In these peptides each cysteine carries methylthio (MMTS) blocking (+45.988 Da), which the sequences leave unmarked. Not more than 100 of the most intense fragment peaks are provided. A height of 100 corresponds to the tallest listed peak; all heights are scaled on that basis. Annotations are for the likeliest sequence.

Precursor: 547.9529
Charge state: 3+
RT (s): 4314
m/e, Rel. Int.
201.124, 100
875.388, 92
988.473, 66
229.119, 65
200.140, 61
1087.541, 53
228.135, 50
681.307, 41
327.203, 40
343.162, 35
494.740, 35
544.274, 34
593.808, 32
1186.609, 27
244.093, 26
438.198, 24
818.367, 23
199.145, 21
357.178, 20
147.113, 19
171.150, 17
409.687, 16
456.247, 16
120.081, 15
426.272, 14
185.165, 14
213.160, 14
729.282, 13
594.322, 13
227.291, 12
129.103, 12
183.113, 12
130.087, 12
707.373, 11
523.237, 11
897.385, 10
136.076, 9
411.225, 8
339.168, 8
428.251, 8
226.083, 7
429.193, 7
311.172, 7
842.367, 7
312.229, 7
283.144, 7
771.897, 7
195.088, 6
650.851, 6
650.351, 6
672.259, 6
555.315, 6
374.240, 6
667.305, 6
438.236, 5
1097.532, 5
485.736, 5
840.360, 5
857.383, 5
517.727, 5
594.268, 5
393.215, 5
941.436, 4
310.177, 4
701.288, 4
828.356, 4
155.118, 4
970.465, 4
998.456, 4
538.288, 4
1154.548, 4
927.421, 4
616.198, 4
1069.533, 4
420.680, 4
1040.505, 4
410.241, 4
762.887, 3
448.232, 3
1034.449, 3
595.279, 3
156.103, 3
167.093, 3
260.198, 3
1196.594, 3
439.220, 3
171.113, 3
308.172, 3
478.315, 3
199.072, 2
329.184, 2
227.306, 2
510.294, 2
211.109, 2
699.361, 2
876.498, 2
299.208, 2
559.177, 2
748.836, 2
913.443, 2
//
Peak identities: 147.11 y1 +K; 260.20 y2 +I; 374.24 y4 +GG; 523.24 y5 +C; 681.31 y7 +SA; 818.37 y8 +H; 409.69 y8^2; 875.39 y9 +G; 438.20 y9^2; 988.47 y10 +I; 494.74 y10^2; 1087.54 y11 +V; 544.27 y11^2; 1186.61 y12 +V; 593.81 y12^2; 650.35 y13^2 +I; 707.37 y14^2 +N; 771.90 y15^2 +E; 229.12 b2 +VE; 343.16 b3 +N; 456.25 b4 +I; 555.32 b5 +V; 129.10 y1-H2O; 130.09 y1-NH3; 299.21 y3-H2O; 857.38 y9-H2O; 429.19 y9-H2O^2; 970.47 y10-H2O; 485.74 y10-H2O^2; 1069.53 y11-H2O; 762.89 y15-H2O^2; 211.11 b2-H2O; 438.24 b4-H2O; 439.22 b4-NH3; 538.29 b5-NH3; 201.12 a2; 428.25 a4; 167.09 internal-GH-CO; 171.11 internal-IG; 171.15 internal-VV-CO; 185.17 internal-IV-CO; 195.09 internal-GH; 199.15 internal-VV; 200.14 internal-NI-CO; 213.16 internal-IV; 226.08 internal-EN-H2O; 228.14 internal-NI; 244.09 internal-EN; 308.17 internal-IGH; 312.23 internal-IVV; 327.20 internal-NIV; 339.17 internal-ENI-H2O; 357.18 internal-ENI; 426.27 internal-NIVV; 650.85 y13^2 isotope
Best hit: VENIVVIGHSACGGIK
Estimated confidence: very strong, 99%
Other candidates: none close
Modifications: only the fixed ones
Backbone bonds with an ion: 13 of 15
Neutral mass: 1640.837 Da
Residues the ladder does not order: S10-A11

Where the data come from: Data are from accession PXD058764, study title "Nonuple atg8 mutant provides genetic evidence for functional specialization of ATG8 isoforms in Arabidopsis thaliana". In terms of species, the sample is from Arabidopsis thaliana. Experimental condition: strain: Col-0; material: seedlings, 7-day-old; extract: streptavidin pull-down of biotinylated proteins, on-bead trypsin digest. Proteins were subjected to digestion with trypsin. Run on Orbitrap Exploris 480, fragmented with HCD.